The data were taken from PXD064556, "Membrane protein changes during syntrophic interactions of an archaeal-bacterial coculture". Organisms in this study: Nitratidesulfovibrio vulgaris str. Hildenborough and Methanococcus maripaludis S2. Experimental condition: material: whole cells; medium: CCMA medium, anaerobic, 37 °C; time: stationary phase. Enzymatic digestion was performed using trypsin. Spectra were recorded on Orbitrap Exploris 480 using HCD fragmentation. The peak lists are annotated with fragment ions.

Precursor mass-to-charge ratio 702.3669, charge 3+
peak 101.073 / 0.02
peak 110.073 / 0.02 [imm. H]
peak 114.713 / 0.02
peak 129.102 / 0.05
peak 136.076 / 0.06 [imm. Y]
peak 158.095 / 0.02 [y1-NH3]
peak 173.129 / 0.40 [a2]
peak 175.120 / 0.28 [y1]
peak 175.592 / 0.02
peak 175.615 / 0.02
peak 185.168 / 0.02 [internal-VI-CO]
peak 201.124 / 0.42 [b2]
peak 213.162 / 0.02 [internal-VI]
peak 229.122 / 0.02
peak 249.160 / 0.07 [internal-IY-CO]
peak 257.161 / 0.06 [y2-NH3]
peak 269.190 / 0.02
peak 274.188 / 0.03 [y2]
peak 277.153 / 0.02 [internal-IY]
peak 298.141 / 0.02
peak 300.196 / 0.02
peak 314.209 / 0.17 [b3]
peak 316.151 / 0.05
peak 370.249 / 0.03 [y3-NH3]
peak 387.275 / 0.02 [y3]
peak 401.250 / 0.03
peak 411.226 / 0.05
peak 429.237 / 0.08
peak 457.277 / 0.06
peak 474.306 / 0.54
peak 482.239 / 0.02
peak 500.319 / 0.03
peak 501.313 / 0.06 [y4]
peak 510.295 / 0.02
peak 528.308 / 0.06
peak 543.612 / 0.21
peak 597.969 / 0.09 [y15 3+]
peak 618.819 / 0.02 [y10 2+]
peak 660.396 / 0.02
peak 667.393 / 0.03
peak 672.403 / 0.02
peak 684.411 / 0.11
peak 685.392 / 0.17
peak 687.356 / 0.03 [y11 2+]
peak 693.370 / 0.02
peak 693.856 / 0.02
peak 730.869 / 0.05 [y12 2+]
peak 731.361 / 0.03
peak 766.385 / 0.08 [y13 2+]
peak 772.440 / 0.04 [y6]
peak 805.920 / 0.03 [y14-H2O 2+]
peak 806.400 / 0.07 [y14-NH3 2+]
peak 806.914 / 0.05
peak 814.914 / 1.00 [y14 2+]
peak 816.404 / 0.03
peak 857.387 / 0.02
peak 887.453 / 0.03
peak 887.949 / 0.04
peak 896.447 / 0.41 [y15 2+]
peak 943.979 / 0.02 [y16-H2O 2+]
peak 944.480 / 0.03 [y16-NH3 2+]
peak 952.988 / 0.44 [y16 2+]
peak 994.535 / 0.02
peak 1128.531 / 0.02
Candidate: TVIYPASHYVSDRDNLVR (confident)
Modified residues: none | Chemical formula: C93H145N27O29 | From protein: UvrABC system protein B (uvrB, Q72BN0) | Residues: 242-259 | Protein's organism: Nitratidesulfovibrio vulgaris | Order not shown by the fragments: T1-V2, Y9-D12, R13-D14